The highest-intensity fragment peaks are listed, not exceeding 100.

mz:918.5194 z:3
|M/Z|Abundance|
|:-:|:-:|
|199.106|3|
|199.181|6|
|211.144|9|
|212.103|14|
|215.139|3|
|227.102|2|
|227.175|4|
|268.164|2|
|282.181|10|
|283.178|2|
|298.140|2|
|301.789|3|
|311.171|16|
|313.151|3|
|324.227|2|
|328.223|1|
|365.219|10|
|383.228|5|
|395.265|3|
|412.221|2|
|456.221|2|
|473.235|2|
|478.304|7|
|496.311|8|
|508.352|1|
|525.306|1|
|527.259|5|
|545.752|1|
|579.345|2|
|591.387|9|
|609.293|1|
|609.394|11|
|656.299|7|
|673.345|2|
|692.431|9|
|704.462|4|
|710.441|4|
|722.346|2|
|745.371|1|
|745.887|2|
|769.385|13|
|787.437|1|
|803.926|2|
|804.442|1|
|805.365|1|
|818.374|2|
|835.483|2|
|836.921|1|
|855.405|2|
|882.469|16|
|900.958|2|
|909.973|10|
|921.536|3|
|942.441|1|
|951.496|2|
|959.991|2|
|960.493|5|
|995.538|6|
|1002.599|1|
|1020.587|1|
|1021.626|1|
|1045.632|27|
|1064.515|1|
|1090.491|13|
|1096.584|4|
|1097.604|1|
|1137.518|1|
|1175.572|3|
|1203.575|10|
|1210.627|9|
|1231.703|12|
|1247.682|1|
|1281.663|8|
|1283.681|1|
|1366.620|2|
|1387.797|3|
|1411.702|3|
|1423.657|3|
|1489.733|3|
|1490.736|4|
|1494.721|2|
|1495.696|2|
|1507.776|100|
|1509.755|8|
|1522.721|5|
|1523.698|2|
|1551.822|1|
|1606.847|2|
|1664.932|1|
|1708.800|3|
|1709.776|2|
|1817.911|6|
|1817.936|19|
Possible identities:
  LLPLATILTPNVPEANTLLLEAGHDK - 99%
PTMs: none
Monoisotopic mass: 2752.5375 Da
Precursor error: -0.4 ppm
Explained intensity: 61%
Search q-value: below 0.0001
Protein's organism: Sordaria macrospora
Precursor neutral mass: 2752.536 Da
Stretches of unproven order: L4-A5, P10-N11, P13-E14, G23-K26
Explained peaks: {"int(TP)": 199.106, "a2": 199.181, "int(LP)": 211.144, "int(PN)": 212.103, "int(TI)": 215.139, "int(PE)": 227.102, "b2": 227.175, "int(PLA)": 282.181, "int(PEA)": 298.140, "int(PNV)": 311.171, "int(TPN)": 313.151, "b3": 324.227, "int(TIL)": 328.223, "int(PLAT)": 383.228, "int(LPLA)": 395.265, "int(TPNV)": 412.221, "y4": 456.221, "int(PLATI)": 496.311, "b5": 508.352, "y5": 527.259, "b6-H2O": 591.387, "b6": 609.394, "y6": 656.299, "b7-H2O": 704.462, "y14-NH3++": 745.887, "y7": 769.385, "y15++": 803.926, "y8": 882.469, "y17-NH3++": 900.958, "y18-NH3++": 951.496, "y18++": 959.991, "y9": 995.538, "y10": 1096.584, "y11": 1210.627, "y12": 1281.663, "y14-NH3": 1490.736, "y14": 1507.776, "y15": 1606.847, "y17": 1817.936}
Probable second peptide in the scan: RLEGC[Carbamidomethyl]TTSGQIYGVWPLFDSLILK, charge 3, m/z 918.48; its peaks: y9 1045.632, b10 1090.491, b11 1203.575, y10 1231.703, y12 1387.797, b13 1423.657, b14 1522.721, b15 1708.800

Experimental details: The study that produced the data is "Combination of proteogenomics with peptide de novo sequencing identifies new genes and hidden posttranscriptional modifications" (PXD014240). The sample was sourced from Sordaria macrospora. Experimental condition: strain: R19027 (wild type); genotype: wild type; genome: PRJNA391581; material: mycelium; time: 7 days; medium: BMM liquid medium; method: trypsin digestion, pH 8. Digestion was done with trypsin.